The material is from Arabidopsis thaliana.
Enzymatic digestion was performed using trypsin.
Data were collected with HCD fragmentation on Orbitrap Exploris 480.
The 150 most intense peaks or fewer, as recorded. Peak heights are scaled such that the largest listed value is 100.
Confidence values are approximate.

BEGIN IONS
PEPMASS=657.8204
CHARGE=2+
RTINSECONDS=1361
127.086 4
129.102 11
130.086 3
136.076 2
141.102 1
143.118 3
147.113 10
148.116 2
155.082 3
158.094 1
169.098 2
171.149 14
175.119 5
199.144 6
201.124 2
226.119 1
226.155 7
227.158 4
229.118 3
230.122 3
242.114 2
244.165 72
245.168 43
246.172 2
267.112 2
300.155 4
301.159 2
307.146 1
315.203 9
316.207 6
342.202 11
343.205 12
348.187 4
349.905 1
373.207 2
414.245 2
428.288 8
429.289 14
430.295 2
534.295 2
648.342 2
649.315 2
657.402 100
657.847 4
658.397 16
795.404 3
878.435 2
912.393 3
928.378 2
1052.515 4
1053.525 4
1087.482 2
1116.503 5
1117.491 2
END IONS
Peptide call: VVSSM[+15.9949]FNSVSNK - 99%
Mods: oxidation on M5
Formula: C55H91N15O20S
Error: -1.8 ppm
Bond coverage: 7 of 11
Residues the ladder does not order: S8-V9, S10-N11
Peak assignments: [(129.102, "y1-H2O"), (130.086, "y1-NH3"), (147.113, "y1"), (148.116, "y1 13C"), (171.149, "a2"), (199.144, "b2"), (348.187, "y3"), (373.207, "b4"), (534.295, "y5"), (648.342, "y6"), (649.315, "precursor-NH3(2+)"), (795.404, "y7"), (878.435, "y8-CH4SO"), (1116.503, "y10")]